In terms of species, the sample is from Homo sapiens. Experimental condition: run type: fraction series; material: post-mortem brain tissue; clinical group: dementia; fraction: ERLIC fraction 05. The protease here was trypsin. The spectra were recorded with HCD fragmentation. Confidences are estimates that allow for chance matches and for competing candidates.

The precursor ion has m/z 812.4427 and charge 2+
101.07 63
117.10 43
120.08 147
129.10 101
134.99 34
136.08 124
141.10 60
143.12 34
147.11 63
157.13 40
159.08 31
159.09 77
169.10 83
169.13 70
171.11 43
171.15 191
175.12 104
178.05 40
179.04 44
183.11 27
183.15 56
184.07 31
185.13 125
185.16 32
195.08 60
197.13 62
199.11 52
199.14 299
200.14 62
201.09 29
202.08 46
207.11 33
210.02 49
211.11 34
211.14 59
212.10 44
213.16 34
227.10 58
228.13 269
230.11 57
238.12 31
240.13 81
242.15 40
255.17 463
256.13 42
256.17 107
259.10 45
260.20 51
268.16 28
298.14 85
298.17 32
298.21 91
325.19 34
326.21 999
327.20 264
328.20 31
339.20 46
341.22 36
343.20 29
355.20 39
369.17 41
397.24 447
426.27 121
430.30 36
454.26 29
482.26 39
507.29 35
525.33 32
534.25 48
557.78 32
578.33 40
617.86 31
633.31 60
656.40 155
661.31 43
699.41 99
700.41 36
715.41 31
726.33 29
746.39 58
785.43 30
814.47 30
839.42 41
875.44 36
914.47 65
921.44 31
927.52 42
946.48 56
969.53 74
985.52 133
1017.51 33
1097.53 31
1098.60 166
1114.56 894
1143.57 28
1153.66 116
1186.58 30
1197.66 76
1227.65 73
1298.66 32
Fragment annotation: 175.12 -> y1 +R; 534.25 -> y4 +QAC[Carbamidomethyl]; 633.31 -> y5 +V; 746.39 -> y6 +L; 875.44 -> y7 +E; 946.48 -> y8 +A; 1017.51 -> y9 +A; 1114.56 -> y10 +P; 557.78 -> y10^2; 1227.65 -> y11 +L; 255.17 -> b2 +[Acetyl]-VL; 326.21 -> b3 +A; 397.24 -> b4 +A; 1097.53 -> y10-17; 298.21 -> a3; 240.13 -> int(PAA); 256.17 -> int(LAA); 341.22 -> int(LVQ); 369.17 -> int(PAAE); 482.26 -> int(PAAEL); 101.07 -> immonium Q
Call: [Acetyl]-VLAALPAAELVQAC[Carbamidomethyl]R
Conf.: strong
Could also be: n/a
Molecular formula: C71H122N20O21S
Calculated mass: 1622.8814 Da
Precursor mass error: -6.5 ppm
Bonds covered: 11 of 14
Protein: F-box only protein 2 (FBXO2, Q9UK22)
Species: Homo sapiens
Observed mass: 1622.871 Da